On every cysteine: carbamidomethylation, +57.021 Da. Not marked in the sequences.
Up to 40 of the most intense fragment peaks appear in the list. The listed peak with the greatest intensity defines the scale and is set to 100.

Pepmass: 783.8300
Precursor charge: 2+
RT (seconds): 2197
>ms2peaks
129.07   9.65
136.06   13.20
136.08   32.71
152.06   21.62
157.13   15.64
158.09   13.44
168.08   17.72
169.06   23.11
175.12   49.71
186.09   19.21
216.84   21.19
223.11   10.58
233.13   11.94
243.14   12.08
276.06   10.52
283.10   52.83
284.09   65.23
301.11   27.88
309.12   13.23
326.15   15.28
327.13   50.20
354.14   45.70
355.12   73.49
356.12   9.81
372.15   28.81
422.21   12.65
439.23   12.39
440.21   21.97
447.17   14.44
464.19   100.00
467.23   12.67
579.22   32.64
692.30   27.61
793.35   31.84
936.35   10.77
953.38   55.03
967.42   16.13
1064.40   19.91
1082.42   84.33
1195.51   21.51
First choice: QGDAIECTLDCER (0.99)
Modified residues: only the fixed ones | Monoisotopic mass: 1565.6450 Da | Bond coverage: 10 of 12 | Protein's organism: Planoprotostelium fungivorum | Precursor neutral mass: 1565.645 Da
Peaks accounted for:
a2	158.09
b2-H2O	168.08
b2-NH3	169.06
y1	175.12
b2	186.09
internal-DC	276.06
b3-H2O	283.10
b3-NH3	284.09
b3	301.11
b4-H2O	354.14
b4-NH3	355.12
b4	372.15
y3-NH3	447.17
y3	464.19
b5-H2O	467.23
y4	579.22
y5	692.30
y6	793.35
y7-NH3	936.35
y7	953.38
y8-H2O	1064.40
y8	1082.42
y9	1195.51

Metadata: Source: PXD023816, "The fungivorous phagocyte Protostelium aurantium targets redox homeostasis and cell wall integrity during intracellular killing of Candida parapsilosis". Organisms in this study: Lodderomyces parapsilosis and Planoprotostelium fungivorum. Sample conditions: material: amoeba trophozoite cytoplasmic granules; medium: 2 mM phosphate buffer with Candida parapsilosis as food; extract: 2% acetic acid extract of membrane pellet, 10 kDa concentrated. Protease for the digest: trypsin. Instrument = Q Exactive HF.